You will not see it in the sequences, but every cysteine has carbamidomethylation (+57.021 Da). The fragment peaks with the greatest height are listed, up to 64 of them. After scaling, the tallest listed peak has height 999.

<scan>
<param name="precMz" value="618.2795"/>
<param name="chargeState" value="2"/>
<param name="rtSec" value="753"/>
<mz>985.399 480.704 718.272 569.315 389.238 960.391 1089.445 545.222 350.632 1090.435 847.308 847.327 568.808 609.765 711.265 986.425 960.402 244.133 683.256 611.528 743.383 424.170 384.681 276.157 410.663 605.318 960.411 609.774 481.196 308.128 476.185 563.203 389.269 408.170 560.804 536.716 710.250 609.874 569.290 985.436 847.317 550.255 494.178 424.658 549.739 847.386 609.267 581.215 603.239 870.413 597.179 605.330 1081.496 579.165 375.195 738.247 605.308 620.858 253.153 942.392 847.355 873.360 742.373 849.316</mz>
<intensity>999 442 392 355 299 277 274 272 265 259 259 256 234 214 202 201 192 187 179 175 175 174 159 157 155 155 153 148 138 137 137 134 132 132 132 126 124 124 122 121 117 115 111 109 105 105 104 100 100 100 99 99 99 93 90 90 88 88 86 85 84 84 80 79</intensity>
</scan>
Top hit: HIY(ph)HSELEK
How sure: 99%
Modifications: phosphorylation on Y3
Chemical formula: C52H79N14O19P
Precursor error: +4.9 ppm
Explained intensity: 42%
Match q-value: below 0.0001
Protein: Pre-B-cell leukemia transcription factor 2 (PBX2, P40425)
Taxon: Homo sapiens
Residues the ladder does not order: none
Peaks accounted for: 276.157 -> y2, 350.632 -> b5-H2O^2, 389.238 -> y3, 480.704 -> b7^2, 494.178 -> b3, 545.222 -> b8^2, 549.739 -> y8^2, 569.290 -> p-H3PO4^2, 581.215 -> internal IY(ph)HS, 605.318 -> y5, 609.267 -> p-H2O^2, 609.765 -> p-NH3^2, 609.774 -> p-H2O^2 M+1, 718.272 -> b5, 742.373 -> y6, 847.317 -> b6, 942.392 -> b7-H2O, 960.402 -> b7, 985.399 -> y7, 1089.445 -> b8

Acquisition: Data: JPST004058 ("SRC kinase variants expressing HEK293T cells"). Species sampled: Homo sapiens. Conditions of this sample: strain: HEK293T; material: cell lysate; extract: TiO2 phosphopeptide enrichment. Proteins were cut into peptides with trypsin.